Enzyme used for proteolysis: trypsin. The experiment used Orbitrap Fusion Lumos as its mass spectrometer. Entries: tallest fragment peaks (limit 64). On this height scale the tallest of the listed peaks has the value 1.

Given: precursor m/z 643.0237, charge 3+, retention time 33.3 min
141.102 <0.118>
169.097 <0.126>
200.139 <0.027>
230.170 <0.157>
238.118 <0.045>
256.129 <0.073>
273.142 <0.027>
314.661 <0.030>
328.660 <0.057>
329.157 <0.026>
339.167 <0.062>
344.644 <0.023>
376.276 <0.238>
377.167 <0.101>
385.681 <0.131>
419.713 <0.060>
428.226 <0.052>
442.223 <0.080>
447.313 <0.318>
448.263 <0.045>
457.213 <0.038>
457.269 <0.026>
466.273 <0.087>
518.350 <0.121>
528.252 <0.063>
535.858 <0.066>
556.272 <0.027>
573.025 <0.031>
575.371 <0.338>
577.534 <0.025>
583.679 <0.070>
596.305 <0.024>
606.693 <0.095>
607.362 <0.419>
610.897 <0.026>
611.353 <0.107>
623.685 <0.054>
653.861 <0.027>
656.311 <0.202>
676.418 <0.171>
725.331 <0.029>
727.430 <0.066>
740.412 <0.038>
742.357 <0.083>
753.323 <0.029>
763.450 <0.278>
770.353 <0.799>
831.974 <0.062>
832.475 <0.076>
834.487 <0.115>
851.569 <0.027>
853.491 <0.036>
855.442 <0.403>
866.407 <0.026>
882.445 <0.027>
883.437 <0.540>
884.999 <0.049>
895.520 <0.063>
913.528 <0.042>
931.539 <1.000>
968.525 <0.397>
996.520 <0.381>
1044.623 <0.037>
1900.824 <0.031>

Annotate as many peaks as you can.
m/z 376.276: y1+
m/z 447.313: y2+
m/z 518.350: y3+
m/z 575.371: y4+
m/z 676.418: y5+
m/z 763.450: y6+
m/z 834.487: y7+
m/z 931.539: y8+
m/z 466.273: y8++
m/z 1044.623: y9+
m/z 329.157: b3+
m/z 457.213: b5+
m/z 528.252: b6+
m/z 656.311: b7+
m/z 328.660: b7++
m/z 770.353: b8+
m/z 385.681: b8++
m/z 883.437: b9+
m/z 442.223: b9++
m/z 996.520: b10+
m/z 913.528: y8-H2O+
m/z 457.269: y8-H2O++
m/z 753.323: b8-NH3+
m/z 377.167: b8-NH3++
m/z 866.407: b9-NH3+
m/z 742.357: a8+
m/z 855.442: a9+
m/z 968.525: a10+
m/z 141.102: internal PA-CO
m/z 169.097: internal PA
m/z 238.118: internal PAS-H2O
m/z 256.129: internal PAS
m/z 230.170: intact tag

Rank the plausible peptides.
1. DGRGAAQNIIPASTGAAK(tmt), probability 0.99

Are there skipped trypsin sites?
Cleavage was missed after R3, for a total of 1.

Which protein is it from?
Glyceraldehyde-3-phosphate dehydrogenase (GAPDH, Q9N2D5), residues 196 to 213.